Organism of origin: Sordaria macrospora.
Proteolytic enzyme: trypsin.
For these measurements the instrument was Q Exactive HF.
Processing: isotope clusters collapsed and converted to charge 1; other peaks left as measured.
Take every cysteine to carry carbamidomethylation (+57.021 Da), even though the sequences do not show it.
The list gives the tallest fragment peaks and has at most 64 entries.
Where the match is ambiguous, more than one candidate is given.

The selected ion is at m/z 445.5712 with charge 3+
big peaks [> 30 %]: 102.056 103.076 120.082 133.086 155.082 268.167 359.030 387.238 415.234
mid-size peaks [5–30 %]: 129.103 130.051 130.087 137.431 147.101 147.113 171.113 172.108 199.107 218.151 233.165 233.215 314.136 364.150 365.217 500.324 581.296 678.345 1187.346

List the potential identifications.
PGLFLEPTDFAK
Confidence: 99%

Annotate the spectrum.
Imm-E 102.056 | Imm-F 120.082 | y1-H2O 129.103 | y1-NH3 130.087 | y1 147.113 | b2 155.082 | int. GL 171.113 | int. PT 199.107 | y2 218.151 | b3 268.167 | int. PTD 314.136 | int. TDF 364.150 | y3 365.217 | a4 387.238 | b4 415.234 | y5 581.296 | y6 678.345

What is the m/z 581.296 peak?
You are looking at y5 at m/z 581.296, which corresponds to the last 5 residues (TDFAK), charge 1+.